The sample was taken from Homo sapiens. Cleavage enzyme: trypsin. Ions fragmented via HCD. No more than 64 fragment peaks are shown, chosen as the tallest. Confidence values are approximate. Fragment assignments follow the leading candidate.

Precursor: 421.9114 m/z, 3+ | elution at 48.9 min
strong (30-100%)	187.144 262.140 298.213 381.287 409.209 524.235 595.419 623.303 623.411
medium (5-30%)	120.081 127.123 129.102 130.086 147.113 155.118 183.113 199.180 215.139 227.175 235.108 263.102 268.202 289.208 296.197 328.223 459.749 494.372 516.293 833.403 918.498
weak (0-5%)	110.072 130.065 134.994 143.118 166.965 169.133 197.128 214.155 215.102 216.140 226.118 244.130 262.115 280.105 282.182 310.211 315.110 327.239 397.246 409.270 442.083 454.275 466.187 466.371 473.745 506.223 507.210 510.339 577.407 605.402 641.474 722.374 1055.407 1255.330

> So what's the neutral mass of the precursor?
That works out to 1262.712 Da: (m/z − 1.00728) × 3.

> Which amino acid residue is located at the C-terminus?
Lysine (K).

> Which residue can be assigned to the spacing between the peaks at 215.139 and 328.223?
A residue mass of 113.084, that of leucine or isoleucine (L/I), matches the observed gap of 113.084.

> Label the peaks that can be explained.
147.113 → y1 +K
262.140 → y2 +D
409.209 → y3 +F
524.235 → y4 +D
623.303 → y5 +V
722.374 → y6 +V
215.139 → b2 +TL
328.223 → b3 +L
129.102 → y1-H2O
130.086 → y1-NH3
244.130 → y2-H2O
506.223 → y4-H2O
507.210 → y4-NH3
918.498 → y8-H2O
459.749 → y8-H2O 2+
516.293 → y9-H2O 2+
197.128 → b2-H2O
310.211 → b3-H2O
623.411 → b6-H2O
187.144 → a2
199.180 → LL-CO internal
215.102 → VD internal
227.175 → LL internal
235.108 → DF-CO internal
263.102 → DF internal
120.081 → imm. F

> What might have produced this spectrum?
1) TLLLTVVDFDK | almost certain, 99%

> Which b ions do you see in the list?
b2 and b3.

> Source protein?
Synaptotagmin-17 (SYT17, Q9BSW7), residues 273 to 283.

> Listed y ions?
y1, y2, y3, y4, y5 and y6.

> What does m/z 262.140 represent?
Assignment for m/z 262.140: y2, i.e. the last 2 residues (DK), charge 1+.